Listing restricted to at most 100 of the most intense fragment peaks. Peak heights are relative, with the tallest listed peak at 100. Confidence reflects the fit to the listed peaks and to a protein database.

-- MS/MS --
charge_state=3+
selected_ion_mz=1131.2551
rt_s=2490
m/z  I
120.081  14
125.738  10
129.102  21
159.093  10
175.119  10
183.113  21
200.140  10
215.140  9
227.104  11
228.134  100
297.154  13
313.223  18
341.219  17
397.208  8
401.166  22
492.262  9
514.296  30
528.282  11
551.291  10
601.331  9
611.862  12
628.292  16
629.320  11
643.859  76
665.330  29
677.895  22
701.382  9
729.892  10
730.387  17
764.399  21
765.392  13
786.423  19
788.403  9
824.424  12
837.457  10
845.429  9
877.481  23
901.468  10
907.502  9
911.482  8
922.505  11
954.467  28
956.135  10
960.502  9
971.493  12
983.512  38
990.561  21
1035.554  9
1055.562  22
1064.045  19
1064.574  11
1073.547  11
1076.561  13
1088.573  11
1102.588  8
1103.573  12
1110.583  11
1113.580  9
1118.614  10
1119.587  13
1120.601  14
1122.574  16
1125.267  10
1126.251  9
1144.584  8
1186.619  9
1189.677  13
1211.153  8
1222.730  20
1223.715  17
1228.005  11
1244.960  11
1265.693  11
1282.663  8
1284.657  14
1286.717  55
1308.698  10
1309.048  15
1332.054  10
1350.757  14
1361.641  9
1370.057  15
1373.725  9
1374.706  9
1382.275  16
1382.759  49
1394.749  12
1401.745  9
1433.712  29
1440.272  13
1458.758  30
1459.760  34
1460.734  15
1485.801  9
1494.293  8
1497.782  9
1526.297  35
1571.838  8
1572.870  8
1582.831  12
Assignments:
551.291 y4
665.330 y5
764.399 y6
877.481 y7
990.561 y8
1118.614 y9
1189.677 y10
1286.717 y11
643.859 y11 2+
1401.745 y12
701.382 y12 2+
1458.758 y13
729.892 y13 2+
1571.838 y14
786.423 y14 2+
1103.573 y20 2+
1211.153 y22 2+
1284.657 y23 2+
1382.759 y25 2+
1440.272 y26 2+
1497.782 y27 2+
1526.297 y28 2+
1582.831 y29 2+
1088.573 y30 3+
228.134 b3
341.219 b4
628.292 b7
824.424 b9
971.493 b10
1186.619 b12
129.102 y1-H2O
601.331 y5-CH4SO
611.862 y11-CH4SO 2+
901.468 y16-H2O 2+
1373.725 y25-H2O 2+
200.140 a3
313.223 a4
1125.267 p-H2O 3+
215.140 int. TI
297.154 int. PAQ
401.166 int. IGDD
120.081 Imm-F
730.387 y13 2+ iso1
1459.760 y13 iso1
Rank 1: GAVIGDDPVFSKN[Deamidated]IASFTIGDPAQLLVNM[Oxidation]KEK
Estimated probability: 85%
Mods: deamidation on N13 and oxidation on M29
Formula: C151H243N37O49S
Calculated monoisotopic mass: 3390.7381 Da
Matched intensity: 54%
From protein: Uncharacterized protein (Amuc_1569, B2ULK3)
Protein positions: 71-102
Protein's organism: Akkermansia muciniphila
Residues whose order the peaks leave open: G1-A2, P8-V9, S11-K12, N13-T18, M29-K32

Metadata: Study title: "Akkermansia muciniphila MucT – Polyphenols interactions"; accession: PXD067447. The biological material was derived from Akkermansia muciniphila ATCC BAA-835. Experimental condition: strain: MucT (ATCC BAA-835); material: cells; medium: basal medium; treatment: vehicle control; time: 21 h. Proteolysis: trypsin. The mass spectrometer used was Orbitrap Exploris 480, with HCD as the fragmentation method.